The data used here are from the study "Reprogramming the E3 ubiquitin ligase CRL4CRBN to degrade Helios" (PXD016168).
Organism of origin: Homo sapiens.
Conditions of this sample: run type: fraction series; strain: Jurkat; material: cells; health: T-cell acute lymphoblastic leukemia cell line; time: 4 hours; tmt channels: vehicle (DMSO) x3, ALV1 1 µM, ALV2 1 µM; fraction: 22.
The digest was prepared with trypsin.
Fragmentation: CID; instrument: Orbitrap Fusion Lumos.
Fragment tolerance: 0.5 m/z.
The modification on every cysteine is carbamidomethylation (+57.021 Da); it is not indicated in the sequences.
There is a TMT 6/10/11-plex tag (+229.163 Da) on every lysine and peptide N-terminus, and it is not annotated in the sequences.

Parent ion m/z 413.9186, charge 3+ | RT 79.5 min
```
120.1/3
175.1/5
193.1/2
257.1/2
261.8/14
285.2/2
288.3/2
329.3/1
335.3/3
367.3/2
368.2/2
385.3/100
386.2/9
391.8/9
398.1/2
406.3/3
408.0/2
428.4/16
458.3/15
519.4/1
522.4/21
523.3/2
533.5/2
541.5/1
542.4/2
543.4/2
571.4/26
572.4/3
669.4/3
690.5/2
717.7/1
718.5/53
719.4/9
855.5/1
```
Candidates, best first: {"VEIFHPLR": 0.99}
Calculated monoisotopic mass: 1238.7338 Da; Share of listed intensity explained: 93%; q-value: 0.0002; Taxon: Homo sapiens; Precursor neutral mass: 1238.734 Da
Assignments: 175.1 -> y_1, 288.3 -> y_2, 385.3 -> y_3, 193.1 -> y_3²⁺, 522.4 -> y_4, 669.4 -> y_5, 335.3 -> y_5²⁺, 391.8 -> y_6²⁺, 329.3 -> b_1, 458.3 -> b_2, 571.4 -> b_3, 718.5 -> b_4, 855.5 -> b_5, 428.4 -> b_5²⁺, 367.3 -> y_3-H2O, 261.8 -> y_4²⁺ or y_6³⁺, 408.0 -> p-H2O³⁺, 120.1 -> immonium F, 386.2 -> y_3 13C, 523.3 -> y_4 13C, 572.4 -> b_3 13C, 719.4 -> b_4 13C